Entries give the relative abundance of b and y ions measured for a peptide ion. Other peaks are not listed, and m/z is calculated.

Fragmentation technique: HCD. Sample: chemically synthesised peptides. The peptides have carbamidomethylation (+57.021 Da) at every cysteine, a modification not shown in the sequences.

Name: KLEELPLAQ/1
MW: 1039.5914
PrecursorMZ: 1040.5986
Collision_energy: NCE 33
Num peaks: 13
147.076 8 y1
218.114 29 y2
242.186 11 b2
331.198 5 y3
371.229 15 b3
428.250 100 y4
500.271 21 b4
541.334 19 y5
613.356 100 b5
710.408 16 b6
823.492 25 b7
894.529 39 b8
912.504 2 y8

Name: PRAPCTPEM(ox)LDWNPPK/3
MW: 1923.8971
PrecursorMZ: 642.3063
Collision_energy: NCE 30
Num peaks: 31
147.113 5 y1
244.166 20 y2
254.161 14 b2
291.644 14 b5^2
325.198 8 b3
341.218 100 y3
342.168 9 b6^2
390.695 6 b7^2
422.251 3 b4
435.229 1 y7^2
455.261 7 y4
508.747 5 y8^2
528.734 20 b9^2
582.282 24 b5
585.276 4 b10^2
621.795 50 y10^2
641.341 23 y5
672.319 5 y11^2
683.329 81 b6
735.829 2 b12^2
752.334 2 y12^2
756.367 43 y6
792.850 7 b13^2
841.377 1 b14^2
869.452 37 y7
909.425 22 b8
1016.487 24 y8
1056.460 8 b9
1145.530 9 y9
1242.582 15 y10
1284.571 3 b11

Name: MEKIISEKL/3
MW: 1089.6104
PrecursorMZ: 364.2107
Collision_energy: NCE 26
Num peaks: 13
132.102 14 y1
238.639 5 y4^2
260.197 38 y2
261.090 8 b2
295.181 2 y5^2
389.185 11 b3
389.239 7 y3
415.771 11 y7^2
476.271 100 y4
480.292 21 y8^2
502.269 30 b4
589.356 37 y5
702.440 34 y6

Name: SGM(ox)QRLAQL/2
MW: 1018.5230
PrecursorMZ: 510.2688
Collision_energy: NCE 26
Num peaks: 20
132.102 14 y1
145.061 4 b2
260.160 30 y2
288.632 2 b5^2
292.096 8 b3
331.198 5 y3
345.174 9 b6^2
380.692 31 b7^2
420.155 2 b4
438.242 10 y7^2
444.282 2 y4
444.721 72 b8^2
466.753 3 y8^2
576.256 19 b5
600.383 10 y5
689.340 34 b6
728.441 21 y6
760.377 100 b7
875.477 4 y7
888.436 32 b8

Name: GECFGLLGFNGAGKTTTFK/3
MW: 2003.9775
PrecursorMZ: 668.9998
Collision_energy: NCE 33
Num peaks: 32
147.113 25 y1
187.071 50 b2
294.181 27 y2
347.102 71 b3
391.724 3 y7^2
395.229 16 y3
427.243 2 y8^2
455.753 10 y9^2
494.170 3 b4
496.277 13 y4
512.775 29 y10^2
551.192 4 b5
586.309 25 y11^2
597.324 34 y5
614.820 99 y12^2
664.276 4 b6
671.362 100 y13^2
725.419 8 y6
727.904 19 y14^2
756.414 75 y15^2
777.360 2 b7
782.441 40 y7
829.949 33 y16^2
853.478 19 y8
909.964 11 y17^2
910.499 66 y9
1024.542 51 y10
1171.611 16 y11
1228.632 60 y12
1341.716 15 y13
1454.800 1 y14
1511.822 2 y15

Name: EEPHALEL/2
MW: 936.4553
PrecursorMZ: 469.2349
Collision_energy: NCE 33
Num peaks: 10
132.102 100 y1
259.092 11 b2
261.145 2 y2
340.192 4 y6^2
493.204 11 b4
564.241 22 b5
582.325 5 y5
677.325 14 b6
679.377 23 y6
806.368 13 b7

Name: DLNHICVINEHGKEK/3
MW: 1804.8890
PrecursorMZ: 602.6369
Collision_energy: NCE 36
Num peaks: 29
147.113 32 y1
229.118 30 b2
276.155 22 y2
297.156 5 b5^2
299.669 21 y5^2
343.161 4 b3
377.171 16 b6^2
404.250 11 y3
421.212 11 y7^2
461.272 66 y4
477.754 3 y8^2
480.220 75 b4
593.304 68 b5
598.331 65 y5
607.303 17 y10^2
663.845 12 y11^2
727.373 24 y6
732.375 14 y12^2
753.335 100 b6
789.396 8 y13^2
841.416 71 y7
852.403 75 b7
954.500 35 y8
965.487 21 b8
1053.569 15 y9
1079.530 4 b9
1208.573 10 b10
1213.599 16 y10
1326.683 9 y11

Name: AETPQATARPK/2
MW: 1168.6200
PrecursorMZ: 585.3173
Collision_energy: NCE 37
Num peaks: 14
147.113 6 y1
201.087 71 b2
244.166 14 y2
302.135 12 b3
386.227 7 y7^2
400.267 5 y3
434.754 76 y8^2
471.304 14 y4
485.277 14 y9^2
572.352 36 y5
643.389 100 y6
771.447 46 y7
868.500 100 y8
969.548 13 y9

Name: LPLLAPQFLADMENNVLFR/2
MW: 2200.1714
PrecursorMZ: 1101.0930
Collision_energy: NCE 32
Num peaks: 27
175.119 8 y1
211.144 68 b2
322.187 5 y2
324.228 87 b3
435.271 7 y3
437.312 25 b4
508.349 26 b5
534.340 4 y4
648.383 4 y5
733.461 2 b7
762.426 10 y6
847.422 11 y14^2
880.529 2 b8
882.941 2 y15^2
891.468 7 y7
1022.509 32 y8
1137.536 18 y9
1179.677 2 b11
1208.573 27 y10
1321.657 17 y11
1468.725 15 y12
1596.784 4 y13
1693.837 100 y14
1764.874 17 y15
1766.915 7 b16
1877.958 5 y16
1991.042 2 y17

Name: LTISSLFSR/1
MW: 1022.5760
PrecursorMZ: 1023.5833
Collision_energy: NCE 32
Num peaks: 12
175.119 100 y1
215.139 27 b2
262.151 26 y2
409.219 21 y3
415.255 18 b4
502.287 27 b5
522.303 18 y4
609.336 30 y5
615.371 23 b6
696.367 16 y6
762.440 13 b7
809.452 16 y7

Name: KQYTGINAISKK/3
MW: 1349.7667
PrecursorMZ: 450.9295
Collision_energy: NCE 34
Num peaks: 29
147.113 18 y1
238.166 4 y4^2
257.161 8 b2
261.140 1 b4^2
273.684 5 y5^2
275.208 22 y2
289.650 1 b5^2
330.706 11 y6^2
346.192 2 b6^2
362.240 83 y3
387.248 2 y7^2
415.758 2 y8^2
420.224 9 b3
438.732 4 b8^2
466.282 3 y9^2
475.324 58 y4
521.272 6 b4
546.361 52 y5
547.814 2 y10^2
578.293 100 b5
602.838 4 b11^2
611.843 2 y11^2
660.404 63 y6
691.377 35 b6
773.488 2 y7
805.420 13 b7
830.509 6 y8
876.457 7 b8
931.557 3 y9

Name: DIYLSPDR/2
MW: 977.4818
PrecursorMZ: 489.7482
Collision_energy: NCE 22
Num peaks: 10
175.119 3 y1
229.118 47 b2
375.693 30 y6^2
387.199 18 y3
392.182 37 b3
474.231 78 y4
505.266 8 b4
587.315 55 y5
592.298 3 b5
750.378 100 y6

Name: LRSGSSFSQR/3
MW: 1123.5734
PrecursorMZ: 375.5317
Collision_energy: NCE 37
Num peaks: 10
175.119 55 y1
270.192 8 b2
303.178 18 y2
357.224 3 b3
390.210 100 y3
414.246 16 b4
501.278 12 b5
537.278 18 y4
588.310 18 b6
624.310 4 y5